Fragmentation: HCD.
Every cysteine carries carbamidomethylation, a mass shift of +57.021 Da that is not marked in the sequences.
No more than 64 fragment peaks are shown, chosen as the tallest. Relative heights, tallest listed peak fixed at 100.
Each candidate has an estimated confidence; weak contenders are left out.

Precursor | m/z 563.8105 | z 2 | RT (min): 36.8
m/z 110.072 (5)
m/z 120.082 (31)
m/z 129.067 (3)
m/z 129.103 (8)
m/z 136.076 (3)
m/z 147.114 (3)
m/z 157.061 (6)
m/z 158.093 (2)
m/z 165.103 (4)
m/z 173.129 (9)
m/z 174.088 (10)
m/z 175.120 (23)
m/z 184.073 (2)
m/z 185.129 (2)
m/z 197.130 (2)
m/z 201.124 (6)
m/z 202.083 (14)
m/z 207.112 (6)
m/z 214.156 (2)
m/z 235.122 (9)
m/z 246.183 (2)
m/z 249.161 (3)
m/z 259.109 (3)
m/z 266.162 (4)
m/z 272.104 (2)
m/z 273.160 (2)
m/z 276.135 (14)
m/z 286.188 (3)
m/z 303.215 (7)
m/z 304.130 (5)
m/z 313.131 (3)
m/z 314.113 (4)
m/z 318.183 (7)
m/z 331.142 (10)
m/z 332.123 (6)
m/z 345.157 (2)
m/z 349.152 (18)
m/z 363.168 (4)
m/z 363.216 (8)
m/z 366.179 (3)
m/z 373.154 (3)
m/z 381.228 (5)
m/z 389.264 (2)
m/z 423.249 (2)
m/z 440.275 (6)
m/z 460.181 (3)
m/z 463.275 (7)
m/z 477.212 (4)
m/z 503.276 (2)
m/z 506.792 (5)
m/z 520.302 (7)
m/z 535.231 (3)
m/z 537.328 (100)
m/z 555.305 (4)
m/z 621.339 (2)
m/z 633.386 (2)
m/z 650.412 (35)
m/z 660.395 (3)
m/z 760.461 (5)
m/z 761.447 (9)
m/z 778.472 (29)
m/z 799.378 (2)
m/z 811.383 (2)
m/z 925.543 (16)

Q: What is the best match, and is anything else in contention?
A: NSFQLPHKR
Reliability: very strong, 99%

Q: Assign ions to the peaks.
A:
- 537.328: y4
- 650.412: y5
- 120.082: imm F
- 778.472: y6
- 175.120: y1
- 349.152: b3
- 925.543: y7
- 276.135: FQ internal
- 202.083: b2
- 174.088: a2
- 331.142: b3-H2O
- 235.122: PH internal
- 761.447: y6-NH3
- 363.216: PHK internal
- 463.275: y7++
- 303.215: y2
- 520.302: y4-NH3
- 332.123: b3-NH3
- 440.275: y3
- 110.072: imm H
- 506.792: y8++
- 381.228: y6-NH3++
- 266.162: HK internal
- 363.168: SFQ internal
- 477.212: b4
- 460.181: b4-NH3
- 286.188: y2-NH3
- 158.093: y1-NH3
- 633.386: y5-NH3
- 345.157: SFQ-H2O internal
- 184.073: b2-H2O
- 423.249: y3-NH3

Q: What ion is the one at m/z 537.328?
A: At m/z 537.328: y4, corresponding to the last 4 residues (PHKR), charge 1+.